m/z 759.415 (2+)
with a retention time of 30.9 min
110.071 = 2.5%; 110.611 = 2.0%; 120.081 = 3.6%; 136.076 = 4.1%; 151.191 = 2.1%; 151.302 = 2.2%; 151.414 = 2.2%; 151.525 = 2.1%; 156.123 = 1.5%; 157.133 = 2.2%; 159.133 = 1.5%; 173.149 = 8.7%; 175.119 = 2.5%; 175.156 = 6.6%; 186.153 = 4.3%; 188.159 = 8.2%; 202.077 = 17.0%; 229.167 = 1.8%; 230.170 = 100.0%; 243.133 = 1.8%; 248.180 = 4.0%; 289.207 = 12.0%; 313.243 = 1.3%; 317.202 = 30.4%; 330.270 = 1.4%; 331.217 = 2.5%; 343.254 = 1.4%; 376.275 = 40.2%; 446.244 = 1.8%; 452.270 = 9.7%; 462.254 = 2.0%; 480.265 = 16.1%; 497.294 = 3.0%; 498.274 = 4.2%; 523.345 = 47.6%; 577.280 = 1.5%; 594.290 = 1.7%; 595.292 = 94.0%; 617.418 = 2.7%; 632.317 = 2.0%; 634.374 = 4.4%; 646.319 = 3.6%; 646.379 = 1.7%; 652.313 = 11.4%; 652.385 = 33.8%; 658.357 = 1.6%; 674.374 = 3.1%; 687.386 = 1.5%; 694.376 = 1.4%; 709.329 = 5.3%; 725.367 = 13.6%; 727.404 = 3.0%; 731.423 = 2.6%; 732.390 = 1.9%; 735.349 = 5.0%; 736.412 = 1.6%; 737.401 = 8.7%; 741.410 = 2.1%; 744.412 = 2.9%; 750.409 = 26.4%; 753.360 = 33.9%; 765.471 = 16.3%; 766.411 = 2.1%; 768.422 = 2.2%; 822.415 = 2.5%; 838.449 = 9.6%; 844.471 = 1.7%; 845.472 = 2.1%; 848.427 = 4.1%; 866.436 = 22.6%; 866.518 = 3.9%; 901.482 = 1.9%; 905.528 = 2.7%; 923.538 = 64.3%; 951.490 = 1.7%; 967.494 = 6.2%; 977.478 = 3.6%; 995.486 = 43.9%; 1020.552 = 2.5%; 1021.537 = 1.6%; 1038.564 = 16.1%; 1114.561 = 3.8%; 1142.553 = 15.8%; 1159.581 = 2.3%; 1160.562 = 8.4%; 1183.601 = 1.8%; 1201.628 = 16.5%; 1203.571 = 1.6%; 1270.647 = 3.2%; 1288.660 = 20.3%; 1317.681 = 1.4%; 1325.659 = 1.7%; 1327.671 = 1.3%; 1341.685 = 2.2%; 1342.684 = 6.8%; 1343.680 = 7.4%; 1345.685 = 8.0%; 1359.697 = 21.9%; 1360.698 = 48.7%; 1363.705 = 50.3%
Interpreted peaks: y1 +K(tmt) = 376.275 | y2 +F = 523.345 | y3 +E = 652.385 | y4 +I = 765.471 | y5 +T = 866.518 | y6 +G = 923.538 | y7 +D = 1038.564 | y8 +Y = 1201.628 | b1 +(tmt)-S = 317.202 | b2 +Y = 480.265 | b3 +D = 595.292 | b4 +G = 652.313 | b5 +T = 753.360 | b6 +I = 866.436 | b7 +E = 995.486 | b8 +F = 1142.553 | y3-H2O = 634.374 | y6-H2O = 905.528 | y7-H2O = 1020.552 | y7-NH3 = 1021.537 | b2-H2O = 462.254 | b3-H2O = 577.280 | b5-H2O = 735.349 | b6-H2O = 848.427 | b7-H2O = 977.478 | a1 = 289.207 | a2 = 452.270 | a5 = 725.367 | a6 = 838.449 | a7 = 967.494 | a8 = 1114.561 | precursor-H2O²⁺ = 750.409 | int IE = 243.133 | F immonium = 120.081 | Y immonium = 136.076 | whole tag = 230.170
Putative IDs:
1. (tmt)-SYDGTIEFK(tmt) (secure)
Monoisotopic mass: 1516.8179 Da
Share of listed intensity explained: 68%
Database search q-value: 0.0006
Order taken from the database: none

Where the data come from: The sample under study is from Chryseobacterium sp. P567. Sample details: strain: WX1; material: cells; time: 24 h; medium: doxycycline degradation medium. Protein cleavage by trypsin. Instrument and fragmentation method: Orbitrap Exploris 480, HCD.